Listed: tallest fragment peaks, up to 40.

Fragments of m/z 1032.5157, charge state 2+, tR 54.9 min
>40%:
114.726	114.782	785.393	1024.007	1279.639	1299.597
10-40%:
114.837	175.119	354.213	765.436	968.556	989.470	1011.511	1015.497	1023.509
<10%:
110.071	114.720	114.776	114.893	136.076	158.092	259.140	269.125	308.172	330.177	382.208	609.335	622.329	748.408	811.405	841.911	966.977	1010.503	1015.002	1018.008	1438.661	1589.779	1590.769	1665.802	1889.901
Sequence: GGPGLGGIRPSQSDYFQATR
Assignment confidence: 0.90
Calculated monoisotopic mass: 2063.0185 Da | Precursor error: -0.8 ppm | Share of listed intensity explained: 66% | Bond coverage: 8 of 19 | Taxon: Dehalobacter restrictus | Precursor neutral mass: 2063.017 Da | Residues the ladder does not order: G1-G4, G6-I8, P10-D14, Q17-T19
Identified fragments:
- 175.119: y1
- 622.329: y5
- 785.393: y6
- 1299.597: y11
- 841.911: y15²⁺
- 269.125: b4
- 382.208: b5
- 609.335: b8
- 765.436: b9
- 1279.639: b14
- 1589.779: b16
- 1889.901: b19
- 158.092: y1-NH3
- 259.140: y2-NH3
- 330.177: y3-NH3
- 1438.661: y12-NH3
- 1665.802: y15-NH3
- 966.977: y18-NH3²⁺
- 748.408: b9-NH3
- 354.213: a5
- 1023.509: precursor-H2O²⁺
- 1024.007: precursor-NH3²⁺
- 136.076: imm. Y

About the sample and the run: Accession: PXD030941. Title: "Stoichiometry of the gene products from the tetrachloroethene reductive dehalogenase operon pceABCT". Species: Dehalobacter restrictus. Proteins were proteolysed with trypsin. Instrument: Orbitrap Exploris 480, HCD.